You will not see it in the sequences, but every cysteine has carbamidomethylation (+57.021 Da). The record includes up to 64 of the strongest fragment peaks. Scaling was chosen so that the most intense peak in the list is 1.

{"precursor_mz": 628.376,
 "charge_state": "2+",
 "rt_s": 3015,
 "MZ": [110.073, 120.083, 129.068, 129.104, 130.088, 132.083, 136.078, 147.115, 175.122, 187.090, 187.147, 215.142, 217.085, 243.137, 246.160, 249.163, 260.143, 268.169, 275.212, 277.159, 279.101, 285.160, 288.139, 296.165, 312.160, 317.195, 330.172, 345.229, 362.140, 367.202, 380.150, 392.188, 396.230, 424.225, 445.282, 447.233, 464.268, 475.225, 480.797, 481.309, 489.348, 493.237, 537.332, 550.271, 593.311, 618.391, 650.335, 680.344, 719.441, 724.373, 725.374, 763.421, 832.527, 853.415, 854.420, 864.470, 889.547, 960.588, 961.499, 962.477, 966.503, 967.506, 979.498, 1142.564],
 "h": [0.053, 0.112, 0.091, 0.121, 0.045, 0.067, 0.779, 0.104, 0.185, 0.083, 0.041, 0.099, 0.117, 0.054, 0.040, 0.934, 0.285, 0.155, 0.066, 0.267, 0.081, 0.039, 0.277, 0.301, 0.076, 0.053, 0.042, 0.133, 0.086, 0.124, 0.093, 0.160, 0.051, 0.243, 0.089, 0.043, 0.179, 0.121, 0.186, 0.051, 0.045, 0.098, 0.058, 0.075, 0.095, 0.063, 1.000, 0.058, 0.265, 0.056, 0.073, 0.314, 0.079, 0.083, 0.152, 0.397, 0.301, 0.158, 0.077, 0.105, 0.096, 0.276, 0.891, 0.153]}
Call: [Glu->pyro-Glu]-EAIAGLTETLKK
Assignment confidence: moderate, 75%
Fragment annotation: 129.104 -> y(1)-H2O; 130.088 -> y(1)-NH3; 147.115 -> y(1); 268.169 -> a(3); 275.212 -> y(2); 296.165 -> b(3); 367.202 -> b(4); 396.230 -> a(5); 424.225 -> b(5); 445.282 -> y(8)++; 480.797 -> y(9)++; 489.348 -> y(4); 618.391 -> y(5); 719.441 -> y(6); 832.527 -> y(7); 889.547 -> y(8); 960.588 -> y(9)

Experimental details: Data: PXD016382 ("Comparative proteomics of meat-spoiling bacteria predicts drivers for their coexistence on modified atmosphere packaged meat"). Sample details: material: bacterial cells; medium: meat simulation medium; time: exponential growth phase. Proteins were subjected to digestion with trypsin. Recorded with HCD fragmentation (instrument: Q Exactive HF-X).